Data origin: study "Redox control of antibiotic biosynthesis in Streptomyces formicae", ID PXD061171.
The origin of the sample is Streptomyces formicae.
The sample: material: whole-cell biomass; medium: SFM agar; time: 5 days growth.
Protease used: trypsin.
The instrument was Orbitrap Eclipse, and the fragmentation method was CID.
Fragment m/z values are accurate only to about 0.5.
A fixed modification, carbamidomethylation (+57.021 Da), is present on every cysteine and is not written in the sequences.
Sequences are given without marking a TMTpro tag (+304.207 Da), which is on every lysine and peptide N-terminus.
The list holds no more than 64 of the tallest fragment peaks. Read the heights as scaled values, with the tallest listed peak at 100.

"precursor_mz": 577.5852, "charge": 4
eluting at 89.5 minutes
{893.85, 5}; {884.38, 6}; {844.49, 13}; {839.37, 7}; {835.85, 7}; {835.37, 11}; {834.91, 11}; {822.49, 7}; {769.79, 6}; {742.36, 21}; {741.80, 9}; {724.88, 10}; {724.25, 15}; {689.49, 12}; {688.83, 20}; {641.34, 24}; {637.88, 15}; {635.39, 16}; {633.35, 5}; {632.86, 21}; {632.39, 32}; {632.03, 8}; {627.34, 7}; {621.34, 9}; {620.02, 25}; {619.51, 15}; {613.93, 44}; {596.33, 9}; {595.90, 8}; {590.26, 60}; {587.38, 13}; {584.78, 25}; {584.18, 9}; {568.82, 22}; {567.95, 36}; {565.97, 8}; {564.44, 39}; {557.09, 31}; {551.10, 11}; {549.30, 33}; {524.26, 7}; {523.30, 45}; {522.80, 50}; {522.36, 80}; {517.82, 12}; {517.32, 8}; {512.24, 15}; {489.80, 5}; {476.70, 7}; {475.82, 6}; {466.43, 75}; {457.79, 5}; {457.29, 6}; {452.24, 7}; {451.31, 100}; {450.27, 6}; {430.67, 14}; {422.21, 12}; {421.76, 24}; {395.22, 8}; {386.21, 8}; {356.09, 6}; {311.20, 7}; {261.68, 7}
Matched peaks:
ion	m/z
y1	451.31
y2	522.36
y3	621.34
y7 2+	567.95
y8 2+	632.39
y10 2+	724.88
y13 2+	839.37
b9 2+	587.38
b10 2+	637.88
b14 2+	893.85
y1 M+1	452.24
Likeliest peptide: VNLGTAALETPEWVAK (prob. 99%)
Modified residues: only the fixed ones; Theoretical neutral mass: 2306.3131 Da; Mass error: -0.6 ppm; Intensity explained: 26%; Bond coverage: 8 of 15; Observed mass: 2306.312 Da